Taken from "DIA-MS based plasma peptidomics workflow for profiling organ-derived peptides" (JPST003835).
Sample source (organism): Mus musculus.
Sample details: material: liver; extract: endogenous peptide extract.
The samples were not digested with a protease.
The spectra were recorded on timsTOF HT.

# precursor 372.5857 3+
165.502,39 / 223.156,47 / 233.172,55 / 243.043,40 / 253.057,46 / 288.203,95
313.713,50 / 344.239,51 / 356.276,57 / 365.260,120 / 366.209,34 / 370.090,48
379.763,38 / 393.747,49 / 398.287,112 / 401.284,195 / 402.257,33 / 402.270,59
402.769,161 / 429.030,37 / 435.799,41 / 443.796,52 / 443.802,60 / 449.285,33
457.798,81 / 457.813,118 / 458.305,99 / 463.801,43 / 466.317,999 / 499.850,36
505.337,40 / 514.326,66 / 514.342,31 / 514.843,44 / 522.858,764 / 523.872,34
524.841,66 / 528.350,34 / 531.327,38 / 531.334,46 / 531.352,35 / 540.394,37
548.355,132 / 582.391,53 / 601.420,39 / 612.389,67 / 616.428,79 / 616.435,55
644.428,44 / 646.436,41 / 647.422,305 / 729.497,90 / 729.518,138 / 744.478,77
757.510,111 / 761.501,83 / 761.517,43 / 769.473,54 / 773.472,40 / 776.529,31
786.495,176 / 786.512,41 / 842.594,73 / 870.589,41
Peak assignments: {"y2": 288.203, "y3": 401.284, "y4": 548.355, "y5": 647.422, "y6(2+)": 402.270, "y7(2+)": 466.317, "y8(2+)": 522.858, "y4-17": 531.327, "y6-17": 786.495, "y6-17(2+)": 393.747, "y7-17(2+)": 457.798, "y8-17(2+)": 514.342, "internal LKR": 398.287}
First choice: ALKRVFLLR (confidence 99%)
Intensity explained: 51%
Backbone bonds with an ion: 7 of 8
Source protein: Proline dehydrogenase 1, mitochondrial (Prodh, Q9WU79)
Residues: 2-10
Protein's organism: Mus musculus
Measured neutral mass: 1114.735 Da
Stretches of unproven order: L8-R9